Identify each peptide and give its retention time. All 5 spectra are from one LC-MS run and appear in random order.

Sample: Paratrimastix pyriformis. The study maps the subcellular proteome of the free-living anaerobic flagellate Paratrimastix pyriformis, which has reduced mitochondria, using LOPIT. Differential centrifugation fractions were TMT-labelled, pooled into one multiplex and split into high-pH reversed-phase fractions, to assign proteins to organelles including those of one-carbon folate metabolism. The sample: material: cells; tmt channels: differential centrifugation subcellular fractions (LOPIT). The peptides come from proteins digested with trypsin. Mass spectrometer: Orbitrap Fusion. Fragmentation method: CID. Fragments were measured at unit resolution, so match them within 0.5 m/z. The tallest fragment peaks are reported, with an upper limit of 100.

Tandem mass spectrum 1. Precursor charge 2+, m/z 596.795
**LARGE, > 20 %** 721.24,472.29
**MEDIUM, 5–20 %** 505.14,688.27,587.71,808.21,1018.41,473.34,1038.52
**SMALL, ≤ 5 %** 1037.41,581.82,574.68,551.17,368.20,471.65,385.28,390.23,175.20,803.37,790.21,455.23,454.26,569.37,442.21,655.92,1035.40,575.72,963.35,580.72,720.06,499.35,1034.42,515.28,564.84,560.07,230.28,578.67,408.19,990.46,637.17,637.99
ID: (+229.16)-C(+57.02)DTDSPLR (firm, 99%)
Fragment assignments:
mz,ion
175.20,y1
368.20,y3-NH3
385.28,y3
390.23,b1
454.26,y4-H2O
455.23,y4-NH3
472.29,y4
473.34,y4 iso1
505.14,b2
587.71,precursor-H2O(2+)
688.27,y6
721.24,b4
790.21,b5-H2O
803.37,y7
808.21,b5
1018.41,b7
Eluted at 48.7 min

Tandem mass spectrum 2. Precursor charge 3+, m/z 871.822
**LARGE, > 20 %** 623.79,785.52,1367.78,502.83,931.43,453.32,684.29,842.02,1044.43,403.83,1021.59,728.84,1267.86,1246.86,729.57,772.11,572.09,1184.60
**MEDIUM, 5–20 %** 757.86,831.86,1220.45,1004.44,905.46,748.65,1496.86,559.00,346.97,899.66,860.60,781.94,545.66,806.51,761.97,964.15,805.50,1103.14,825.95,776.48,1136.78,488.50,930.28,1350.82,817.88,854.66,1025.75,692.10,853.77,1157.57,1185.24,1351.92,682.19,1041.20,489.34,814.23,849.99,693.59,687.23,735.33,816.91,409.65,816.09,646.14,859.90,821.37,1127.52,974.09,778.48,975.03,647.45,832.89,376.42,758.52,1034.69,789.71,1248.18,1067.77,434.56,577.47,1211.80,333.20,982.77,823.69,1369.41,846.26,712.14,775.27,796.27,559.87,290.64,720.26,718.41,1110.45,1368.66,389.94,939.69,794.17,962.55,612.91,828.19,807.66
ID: (+229.16)-VHNILVVIEPLLIDEDYYAR (firm, 99%)
Fragment assignments:
mz,ion
290.64,b3(2+)
403.83,b5(2+)
453.32,b6(2+)
502.83,b7(2+)
623.79,b9(2+)
684.29,y11(2+)
687.23,y5
693.59,b4
728.84,b11(2+)
785.52,b12(2+)
796.27,y13-H2O(2+)
805.50,y13(2+)
806.51,b5
807.66,b5 iso1
842.02,b13(2+)
899.66,b14(2+)
905.46,b6
931.43,y7
964.15,b15(2+)
1021.59,b16(2+)
1044.43,y8
1103.14,b17(2+)
1157.57,y9
1184.60,b18(2+)
1220.45,b19(2+)
1246.86,b9
1367.78,y11
1368.66,y11 iso1
1496.86,y12
Eluted at 159.7 min

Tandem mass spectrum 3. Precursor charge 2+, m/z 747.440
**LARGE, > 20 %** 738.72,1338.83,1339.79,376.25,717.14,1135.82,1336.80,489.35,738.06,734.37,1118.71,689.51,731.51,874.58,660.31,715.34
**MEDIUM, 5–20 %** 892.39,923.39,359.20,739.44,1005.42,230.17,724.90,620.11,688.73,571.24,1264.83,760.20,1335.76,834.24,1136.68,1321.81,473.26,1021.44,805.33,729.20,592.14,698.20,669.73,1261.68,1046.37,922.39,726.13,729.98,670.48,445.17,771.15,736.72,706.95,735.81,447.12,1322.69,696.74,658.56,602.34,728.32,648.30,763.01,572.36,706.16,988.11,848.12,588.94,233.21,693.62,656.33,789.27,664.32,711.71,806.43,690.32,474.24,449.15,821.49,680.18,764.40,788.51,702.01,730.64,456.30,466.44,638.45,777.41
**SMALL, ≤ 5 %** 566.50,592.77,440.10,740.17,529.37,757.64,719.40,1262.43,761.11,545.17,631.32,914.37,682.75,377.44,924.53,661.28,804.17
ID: (+229.16)-ENFNASLLK(+229.16) (firm, 99%)
Fragment assignments:
mz,ion
359.20,b1
376.25,y1
377.44,y1 iso1
445.17,a2
456.30,b2-NH3
473.26,b2
489.35,y2
689.51,y4
690.32,y4 iso1
734.37,b4
738.72,precursor-H2O(2+)
777.41,a5
805.33,b5
806.43,b5 iso1
874.58,y6
892.39,b6
1005.42,b7
1118.71,b8
1135.82,y8
1136.68,y8 iso1
Eluted at 95.3 min

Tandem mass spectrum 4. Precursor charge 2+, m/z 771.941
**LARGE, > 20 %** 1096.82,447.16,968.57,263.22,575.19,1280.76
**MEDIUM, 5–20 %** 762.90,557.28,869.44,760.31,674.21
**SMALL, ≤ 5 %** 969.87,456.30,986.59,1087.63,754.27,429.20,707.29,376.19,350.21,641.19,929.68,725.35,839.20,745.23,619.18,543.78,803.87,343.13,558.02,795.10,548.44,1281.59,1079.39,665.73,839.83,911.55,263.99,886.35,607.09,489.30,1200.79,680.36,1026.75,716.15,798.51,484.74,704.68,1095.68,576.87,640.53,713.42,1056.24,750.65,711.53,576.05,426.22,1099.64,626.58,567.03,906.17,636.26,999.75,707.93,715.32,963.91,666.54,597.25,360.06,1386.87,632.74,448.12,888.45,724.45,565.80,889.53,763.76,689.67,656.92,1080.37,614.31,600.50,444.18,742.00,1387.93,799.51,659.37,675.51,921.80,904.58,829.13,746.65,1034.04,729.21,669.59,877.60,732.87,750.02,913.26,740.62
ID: (+229.16)-LLTGPSAVQPSPF (firm, 99%)
Fragment assignments:
mz,ion
263.22,y2
343.13,b1
350.21,y3
429.20,y4-H2O
447.16,y4
448.12,y4 iso1
456.30,b2
575.19,y5
576.05,y5 iso1
674.21,y6
745.23,y7
762.90,precursor-H2O(2+)
869.44,b7
911.55,y9-H2O
968.57,b8
986.59,y10
1087.63,y11
1096.82,b9
1200.79,y12
1280.76,b11
1281.59,b11 iso1
Eluted at 140.1 min

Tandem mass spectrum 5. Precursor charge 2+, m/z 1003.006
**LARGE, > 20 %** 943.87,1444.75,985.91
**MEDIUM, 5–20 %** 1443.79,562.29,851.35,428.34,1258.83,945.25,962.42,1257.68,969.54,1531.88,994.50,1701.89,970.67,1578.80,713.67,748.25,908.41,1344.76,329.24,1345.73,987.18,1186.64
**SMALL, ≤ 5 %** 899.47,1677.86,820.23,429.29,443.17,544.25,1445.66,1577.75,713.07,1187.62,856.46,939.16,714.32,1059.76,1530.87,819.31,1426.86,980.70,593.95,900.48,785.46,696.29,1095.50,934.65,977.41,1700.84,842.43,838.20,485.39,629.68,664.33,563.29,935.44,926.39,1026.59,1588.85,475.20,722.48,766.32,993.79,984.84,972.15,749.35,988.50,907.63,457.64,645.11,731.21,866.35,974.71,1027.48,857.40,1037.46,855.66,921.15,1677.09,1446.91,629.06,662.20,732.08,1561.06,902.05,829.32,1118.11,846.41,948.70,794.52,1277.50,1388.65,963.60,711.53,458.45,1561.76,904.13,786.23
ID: (+229.16)-VVGPNC(+57.02)LGC(+57.02)ASVSGLNAT (firm, 99%)
Fragment assignments:
mz,ion
329.24,b1
428.34,b2
429.29,b2 iso1
475.20,y5
485.39,b3
544.25,y6-H2O
562.29,y6
563.29,y6 iso1
856.46,b6
857.40,b6 iso1
962.42,y10-NH3
963.60,y10-NH3 iso1
969.54,b7
1026.59,b8
1027.48,b8 iso1
1186.64,b9
1187.62,b9 iso1
1257.68,b10
1344.76,b11
1345.73,b11 iso1
1443.79,b12
1530.87,b13
1577.75,y16
1700.84,b15
Eluted at 118.5 min